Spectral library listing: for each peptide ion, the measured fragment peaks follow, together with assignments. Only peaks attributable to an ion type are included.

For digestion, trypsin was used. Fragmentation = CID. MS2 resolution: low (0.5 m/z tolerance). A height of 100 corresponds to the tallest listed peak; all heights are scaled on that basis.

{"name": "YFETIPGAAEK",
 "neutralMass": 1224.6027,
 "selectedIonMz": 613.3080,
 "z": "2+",
 "mz": [283.13, 311.13, 440.22, 523.19, 541.25, 542.32, 554.42, 572.38, 573.37, 626.38, 636.34, 637.37, 654.34, 655.37, 685.48, 786.50, 787.52, 915.55, 916.56],
 "intensity": [18, 13, 10, 7, 8, 3, 3, 100, 9, 6, 32, 6, 26, 5, 15, 26, 5, 49, 9],
 "annotation": ["a2", "b2", "b3", "b4-H2O", "b4", "b4 iso1", "y6-H2O", "y6", "y6 iso1", "a5", "b5-H2O", "b5-H2O iso1", "b5", "b5 iso1", "y7", "y8", "y8 iso1", "y9", "y9 iso1"]}
Confidence: 0.99

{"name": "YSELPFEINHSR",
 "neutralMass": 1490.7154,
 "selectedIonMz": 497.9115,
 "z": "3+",
 "mz": [223.07, 251.08, 362.19, 380.17, 451.91, 475.28, 513.31, 557.00, 612.47, 621.52, 626.42, 627.44, 665.04, 755.49, 756.50, 902.46],
 "intensity": [8, 8, 6, 4, 4, 5, 4, 30, 15, 100, 5, 2, 63, 6, 2, 2],
 "annotation": ["a2", "b2", "b3-H2O", "b3", "y7++", "b4-H2O", "y4", "y9++", "y10-H2O++", "y10++", "y5", "y5 iso1", "y11++", "y6", "y6 iso1", "y7"]}
Confidence: 0.99